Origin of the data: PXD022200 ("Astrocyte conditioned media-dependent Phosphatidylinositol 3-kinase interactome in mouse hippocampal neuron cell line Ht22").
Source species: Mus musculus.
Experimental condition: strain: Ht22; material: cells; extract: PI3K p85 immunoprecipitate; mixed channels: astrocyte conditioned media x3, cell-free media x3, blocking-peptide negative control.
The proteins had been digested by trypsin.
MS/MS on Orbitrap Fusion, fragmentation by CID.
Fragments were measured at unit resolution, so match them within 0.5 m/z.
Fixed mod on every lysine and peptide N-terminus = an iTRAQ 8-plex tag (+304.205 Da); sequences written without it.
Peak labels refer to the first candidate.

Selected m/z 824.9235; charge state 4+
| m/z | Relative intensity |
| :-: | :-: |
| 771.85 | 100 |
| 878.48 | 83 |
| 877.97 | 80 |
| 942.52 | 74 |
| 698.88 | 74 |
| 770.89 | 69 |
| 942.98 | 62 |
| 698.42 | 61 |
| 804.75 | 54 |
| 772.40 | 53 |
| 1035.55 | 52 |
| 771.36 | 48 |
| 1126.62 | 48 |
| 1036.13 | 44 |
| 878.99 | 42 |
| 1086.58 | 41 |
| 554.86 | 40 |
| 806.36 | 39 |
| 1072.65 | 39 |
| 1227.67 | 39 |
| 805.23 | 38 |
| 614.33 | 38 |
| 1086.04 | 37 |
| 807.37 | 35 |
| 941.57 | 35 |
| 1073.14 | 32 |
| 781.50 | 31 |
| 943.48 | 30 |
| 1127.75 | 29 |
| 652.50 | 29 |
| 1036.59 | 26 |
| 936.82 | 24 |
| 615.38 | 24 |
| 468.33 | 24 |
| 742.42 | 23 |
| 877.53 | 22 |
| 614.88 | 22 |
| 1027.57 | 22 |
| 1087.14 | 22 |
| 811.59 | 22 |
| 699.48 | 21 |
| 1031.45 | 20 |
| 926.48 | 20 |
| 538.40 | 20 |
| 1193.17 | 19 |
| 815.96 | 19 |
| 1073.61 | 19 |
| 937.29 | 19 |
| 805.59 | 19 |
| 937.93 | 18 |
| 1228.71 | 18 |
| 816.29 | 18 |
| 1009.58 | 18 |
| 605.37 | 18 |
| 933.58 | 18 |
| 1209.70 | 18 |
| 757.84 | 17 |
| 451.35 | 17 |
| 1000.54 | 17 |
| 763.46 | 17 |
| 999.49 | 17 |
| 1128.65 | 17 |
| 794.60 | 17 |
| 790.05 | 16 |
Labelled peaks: 451.35 is y1+; 468.33 is b1+; 538.40 is y2+; 652.50 is y3+; 742.42 is y11++; 763.46 is y4-H2O+; 770.89 is y12++; 781.50 is y4+; 877.53 is y5-NH3+; 877.97 is y14++; 926.48 is b5+; 933.58 is y6-H2O+ or y15-H2O++; 942.52 is y15++; 999.49 is b15-H2O++ or a6+; 1009.58 is b6-H2O+; 1027.57 is b6+; 1035.55 is y16++; 1072.65 is b16++; 1086.04 is y17++; 1126.62 is b7+; 1127.75 is b7+ 13C; 1193.17 is b19-H2O++; 1209.70 is b8-H2O+; 1227.67 is b8+; 1228.71 is b8+ 13C
Interpretation: YFPDVTVTWEVDGTTQTTGIENSK 99%
Precursor mass error: -1.8 ppm | Cleavages seen: 14 of 23